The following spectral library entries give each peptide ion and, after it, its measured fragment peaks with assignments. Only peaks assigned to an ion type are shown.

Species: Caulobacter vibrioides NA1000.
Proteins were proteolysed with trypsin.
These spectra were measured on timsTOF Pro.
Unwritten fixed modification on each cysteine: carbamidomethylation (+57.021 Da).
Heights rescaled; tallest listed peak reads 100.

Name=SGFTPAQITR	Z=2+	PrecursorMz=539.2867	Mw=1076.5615
249.122 | 2 [internal-FT]
276.167 | 2 [y2]
292.125 | 3 [b3]
375.160 | 4 [b4-H2O]
384.725 | 3 [y7-H2O(2+)]
389.248 | 2 [y3]
393.177 | 15 [b4]
417.212 | 2 [internal-FTPA]
458.252 | 4 [y8-H2O(2+)]
517.309 | 8 [y4]
530.280 | 15 [parent-H2O(2+)]
588.342 | 9 [y5]
668.365 | 2 [y6-NH3]
685.398 | 100 [y6]
769.431 | 3 [y7-NH3]
784.393 | 2 [b8-H2O]
786.449 | 33 [y7]
933.518 | 2 [y8]
Certainty: 0.99